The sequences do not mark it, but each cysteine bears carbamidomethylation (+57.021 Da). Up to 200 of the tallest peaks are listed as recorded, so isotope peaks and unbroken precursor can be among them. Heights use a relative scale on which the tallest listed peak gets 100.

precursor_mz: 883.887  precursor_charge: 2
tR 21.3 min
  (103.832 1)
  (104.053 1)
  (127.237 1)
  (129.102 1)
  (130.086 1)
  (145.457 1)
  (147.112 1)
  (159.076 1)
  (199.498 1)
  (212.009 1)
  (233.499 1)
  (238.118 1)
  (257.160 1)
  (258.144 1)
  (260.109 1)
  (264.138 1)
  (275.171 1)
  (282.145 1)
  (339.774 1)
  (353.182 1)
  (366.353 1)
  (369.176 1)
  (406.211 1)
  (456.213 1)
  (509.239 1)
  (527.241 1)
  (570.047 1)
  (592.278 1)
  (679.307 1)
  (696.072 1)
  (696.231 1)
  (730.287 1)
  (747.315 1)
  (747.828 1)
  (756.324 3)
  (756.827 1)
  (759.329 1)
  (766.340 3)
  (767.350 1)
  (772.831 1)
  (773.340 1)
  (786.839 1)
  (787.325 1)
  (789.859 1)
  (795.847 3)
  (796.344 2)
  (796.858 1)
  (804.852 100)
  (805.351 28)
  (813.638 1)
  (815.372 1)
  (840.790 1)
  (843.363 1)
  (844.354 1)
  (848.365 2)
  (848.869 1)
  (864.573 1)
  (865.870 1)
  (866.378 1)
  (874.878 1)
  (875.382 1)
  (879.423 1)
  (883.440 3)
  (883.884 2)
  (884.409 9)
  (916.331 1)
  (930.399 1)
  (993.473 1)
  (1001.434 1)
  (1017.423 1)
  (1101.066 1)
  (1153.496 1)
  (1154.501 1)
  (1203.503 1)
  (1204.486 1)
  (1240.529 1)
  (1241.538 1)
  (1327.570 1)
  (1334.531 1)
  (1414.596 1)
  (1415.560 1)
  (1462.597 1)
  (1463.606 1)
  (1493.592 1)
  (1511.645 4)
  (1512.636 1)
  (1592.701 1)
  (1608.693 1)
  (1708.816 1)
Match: ASPPSSSCNISSGEMQK (very high, 99%)
PTMs: only the fixed ones; Formula: C69H115N21O29S2; Bonds covered: 15 of 16; Neutral mass: 1765.759 Da; Stretches of unproven order: G13-E14
Fragment annotation: imm M = 104.053 | y1-H2O = 129.102 | y1-NH3 = 130.086 | y1 = 147.112 | b2 = 159.076 | b3-H2O = 238.118 | y2-H2O = 257.160 | y2-NH3 = 258.144 | y2 = 275.171 | internal SPP = 282.145 | b4 = 353.182 | internal SPPS = 369.176 | y3 = 406.211 | b6-H2O = 509.239 | b6 = 527.241 | y5 = 592.278 | y6 = 679.307 | y14-H2O^2 = 747.315 | y14^2 = 756.324 | y14^2 M+1 = 756.827 | y7 = 766.340 | y15-H2O^2 = 795.847 | y15-H2O^2 M+1 = 796.344 | y15^2 = 804.852 | y15^2 M+1 = 805.351 | y16^2 = 848.365 | y16^2 M+1 = 848.869 | precursor-H2O^2 = 874.878 | precursor-H2O^2 M+1 = 875.382 | y8 = 879.423 | precursor^2 = 883.884 | y9 = 993.473 | b10 = 1001.434 | y10 = 1153.496 | y10 M+1 = 1154.501 | y11 = 1240.529 | y11 M+1 = 1241.538 | y12 = 1327.570 | y13 = 1414.596 | y14 = 1511.645 | y14 M+1 = 1512.636 | y15 = 1608.693

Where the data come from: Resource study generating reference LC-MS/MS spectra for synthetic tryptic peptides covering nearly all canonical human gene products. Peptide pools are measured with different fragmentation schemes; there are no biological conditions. Recorded for this sample: run type: standard. Tandem mass spectra were obtained by HCD. The peptides are synthetic standards.